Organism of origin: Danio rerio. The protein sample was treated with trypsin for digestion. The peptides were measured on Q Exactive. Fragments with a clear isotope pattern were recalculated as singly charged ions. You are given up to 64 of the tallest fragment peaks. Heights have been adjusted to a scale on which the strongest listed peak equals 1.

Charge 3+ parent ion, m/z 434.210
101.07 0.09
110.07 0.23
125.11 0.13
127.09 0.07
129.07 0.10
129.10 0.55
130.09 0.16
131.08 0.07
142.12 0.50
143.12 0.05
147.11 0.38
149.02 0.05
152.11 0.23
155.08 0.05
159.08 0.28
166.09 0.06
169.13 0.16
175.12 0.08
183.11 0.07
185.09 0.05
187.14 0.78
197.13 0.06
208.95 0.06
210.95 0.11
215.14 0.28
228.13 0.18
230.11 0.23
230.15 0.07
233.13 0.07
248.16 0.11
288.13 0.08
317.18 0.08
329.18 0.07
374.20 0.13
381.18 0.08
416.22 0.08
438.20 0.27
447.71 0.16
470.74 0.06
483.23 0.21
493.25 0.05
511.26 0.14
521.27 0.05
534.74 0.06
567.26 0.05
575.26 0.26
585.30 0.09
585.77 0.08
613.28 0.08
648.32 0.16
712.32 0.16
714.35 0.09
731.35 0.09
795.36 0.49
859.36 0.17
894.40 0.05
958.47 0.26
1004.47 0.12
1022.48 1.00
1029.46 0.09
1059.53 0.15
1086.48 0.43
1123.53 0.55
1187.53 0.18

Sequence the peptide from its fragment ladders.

At charge 3+, a precursor m/z of 434.210 gives a neutral mass of 1299.608 Da.

y ladder from the C-terminus, baseline water + proton = 19.018:
y1 147.11: +128.09 = K
y3 381.18: +234.07 = maybe M(+15.99) + S; order not shown
y4 438.20: +57.02 = G
y5 575.26: +137.06 = H
y6 712.32: +137.06 = H
y7 859.36: +147.04 = M(+15.99)
y9 1029.46: +170.10 = maybe A + V, or G + L/I; order not shown
y10 1086.48: +57.02 = G
y11 1187.53: +101.05 = T
Gap from the last y ion to MH+: 113.09 = L/I

These steps get as far as LTG[gap 170.10]M[Oxidation]HHG[gap 234.07]K, leaving the gaps open. L = Leu or Ile.

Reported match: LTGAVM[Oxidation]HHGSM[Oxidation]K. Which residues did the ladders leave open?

The gap of 170.10 is AV, calculated 170.106.
The gap of 234.07 is SM[Oxidation], calculated 234.067.
Whole peptide: calculated 1299.606 Da, measured 1299.608.

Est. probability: 99%
Peak identities:
147.11  y1
381.18  y3
438.20  y4
575.26  y5
288.13  y5²⁺
712.32  y6
859.36  y7
1029.46  y9
1086.48  y10
1187.53  y11
215.14  b2
129.10  y1-H2O
130.09  y1-NH3
230.15  y2-CH4SO
317.18  y3-CH4SO
374.20  y4-CH4SO
511.26  y5-CH4SO
648.32  y6-CH4SO
795.36  y7-CH4SO
1022.48  y10-CH4SO
534.74  y10-H2O²⁺
1123.53  y11-CH4SO
197.13  b2-H2O
187.14  a2
228.13  internal-GAV
230.11  internal-TGA
329.18  internal-TGAV
110.07  imm H